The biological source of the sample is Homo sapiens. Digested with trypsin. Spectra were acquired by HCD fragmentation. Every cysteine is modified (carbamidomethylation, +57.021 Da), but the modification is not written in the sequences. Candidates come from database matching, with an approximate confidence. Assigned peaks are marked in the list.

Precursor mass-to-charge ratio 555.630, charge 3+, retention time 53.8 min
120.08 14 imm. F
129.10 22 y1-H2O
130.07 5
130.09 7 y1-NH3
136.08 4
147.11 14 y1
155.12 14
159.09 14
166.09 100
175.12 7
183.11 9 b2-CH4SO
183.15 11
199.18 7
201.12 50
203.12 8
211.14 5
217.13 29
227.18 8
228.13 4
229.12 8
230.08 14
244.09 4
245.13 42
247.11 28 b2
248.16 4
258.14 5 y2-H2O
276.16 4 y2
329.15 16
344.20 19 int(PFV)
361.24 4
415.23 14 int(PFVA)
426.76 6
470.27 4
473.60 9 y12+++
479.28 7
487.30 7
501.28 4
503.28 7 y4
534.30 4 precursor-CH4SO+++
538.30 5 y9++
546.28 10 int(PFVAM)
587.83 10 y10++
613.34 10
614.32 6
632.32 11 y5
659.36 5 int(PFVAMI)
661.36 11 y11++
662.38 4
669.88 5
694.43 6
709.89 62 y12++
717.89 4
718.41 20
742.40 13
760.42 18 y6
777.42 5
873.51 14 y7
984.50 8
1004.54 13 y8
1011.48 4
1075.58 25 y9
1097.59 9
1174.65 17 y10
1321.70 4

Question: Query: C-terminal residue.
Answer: Lysine (K).

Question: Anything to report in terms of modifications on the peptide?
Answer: Yes. On the peptide: oxidation on M2.

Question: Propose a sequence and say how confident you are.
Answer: VM(ox)PFVAMIKENLEK
Estimated probability: 99%
Lower-ranked matches: none close